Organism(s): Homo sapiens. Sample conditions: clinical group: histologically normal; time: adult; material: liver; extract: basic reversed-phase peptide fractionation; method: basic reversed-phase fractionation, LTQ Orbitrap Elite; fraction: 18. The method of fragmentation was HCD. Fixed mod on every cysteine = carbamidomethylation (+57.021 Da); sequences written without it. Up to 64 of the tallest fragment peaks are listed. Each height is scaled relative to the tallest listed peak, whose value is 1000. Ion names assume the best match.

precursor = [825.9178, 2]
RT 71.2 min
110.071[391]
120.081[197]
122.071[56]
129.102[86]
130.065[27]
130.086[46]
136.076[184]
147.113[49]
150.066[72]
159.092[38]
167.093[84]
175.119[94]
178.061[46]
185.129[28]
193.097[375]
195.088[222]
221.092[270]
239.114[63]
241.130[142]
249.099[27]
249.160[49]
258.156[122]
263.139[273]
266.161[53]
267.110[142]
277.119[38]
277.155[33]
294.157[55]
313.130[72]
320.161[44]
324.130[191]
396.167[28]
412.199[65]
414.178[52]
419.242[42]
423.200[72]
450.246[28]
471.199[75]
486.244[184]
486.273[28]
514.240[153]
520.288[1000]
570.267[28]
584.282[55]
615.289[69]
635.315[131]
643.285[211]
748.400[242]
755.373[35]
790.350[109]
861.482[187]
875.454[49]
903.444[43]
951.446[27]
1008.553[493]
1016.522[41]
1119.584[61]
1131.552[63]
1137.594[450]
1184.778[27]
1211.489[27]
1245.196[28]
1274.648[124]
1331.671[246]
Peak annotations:
ion	m/z
y2 +PF	263.139
y3 +R	419.242
y4 +T	520.288
y5 +D	635.315
y6 +L	748.400
y7 +I	861.482
y8 +F	1008.553
y9 +E	1137.594
y10 +H	1274.648
y11 +G	1331.671
b2 +GY	221.092
b3 +V	320.161
b5 +GH	514.240
b6 +E	643.285
b7 +F	790.350
b8 +I	903.444
b9 +L	1016.522
b10 +D	1131.552
y9-18	1119.584
a2	193.097
a5	486.244
a6	615.289
int(GH-28)	167.093
int(GH)	195.088
int(HE-28)	239.114
int(HE-18)	249.099
int(TR)	258.156
int(HE)	267.110
int(EF)	277.119
int(VGH)	294.157
int(GHE)	324.130
int(HEF-18)	396.167
int(HEF)	414.178
int(VGHE)	423.200
int(GHEF)	471.199
immonium H	110.071
immonium F	120.081
immonium Y	136.076
Likeliest peptide: GYVGHEFILDTRPF - almost certain, 99%
Theoretical neutral mass: 1649.8202 Da
Protein: Glycine dehydrogenase (decarboxylating), mitochondrial (GLDC, P23378)
Protein's organism: Homo sapiens
Measured neutral mass: 1649.821 Da
Order taken from the database: G1-Y2, P13-F14